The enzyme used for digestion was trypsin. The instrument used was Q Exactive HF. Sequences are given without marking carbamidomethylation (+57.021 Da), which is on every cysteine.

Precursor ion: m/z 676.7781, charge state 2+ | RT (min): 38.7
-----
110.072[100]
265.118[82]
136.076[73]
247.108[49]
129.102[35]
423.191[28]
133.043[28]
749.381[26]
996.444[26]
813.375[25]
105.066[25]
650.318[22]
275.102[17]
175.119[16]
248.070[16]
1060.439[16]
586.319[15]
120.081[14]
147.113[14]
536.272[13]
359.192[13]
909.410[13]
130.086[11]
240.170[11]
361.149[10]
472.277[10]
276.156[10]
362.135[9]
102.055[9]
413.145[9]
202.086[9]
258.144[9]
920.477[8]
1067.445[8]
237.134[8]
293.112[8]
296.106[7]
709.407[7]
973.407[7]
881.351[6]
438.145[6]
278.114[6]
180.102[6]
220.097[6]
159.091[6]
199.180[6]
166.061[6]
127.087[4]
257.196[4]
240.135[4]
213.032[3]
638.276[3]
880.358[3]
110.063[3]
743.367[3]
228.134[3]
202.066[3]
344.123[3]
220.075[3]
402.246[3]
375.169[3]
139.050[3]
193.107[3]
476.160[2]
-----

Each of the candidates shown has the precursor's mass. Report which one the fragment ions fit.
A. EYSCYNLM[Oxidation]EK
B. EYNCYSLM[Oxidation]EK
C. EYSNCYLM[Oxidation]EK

It is A, EYSCYNLM[Oxidation]EK. For the b and y ions, the match counts are 9 for A, 6 for B and 7 for C.

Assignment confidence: 99%
Assignments: {"a1": 102.055, "y1-H2O": 129.102, "y1-NH3": 130.086, "imm C(cam)": 133.043, "imm Y": 136.076, "y1": 147.113, "y2-H2O": 258.144, "a2": 265.118, "b2-H2O": 275.102, "y2": 276.156, "b2": 293.112, "y3-CH4SO": 359.192, "b3-H2O": 362.135, "internal NLM[Oxidation]": 375.169, "y3": 423.191, "internal CYN": 438.145, "y4-CH4SO": 472.277, "y4": 536.272, "y5-CH4SO": 586.319, "y5": 650.318, "y6-CH4SO": 749.381, "y6": 813.375, "y7-CH4SO": 909.410, "y7": 973.407, "y8-CH4SO": 996.444, "y8": 1060.439}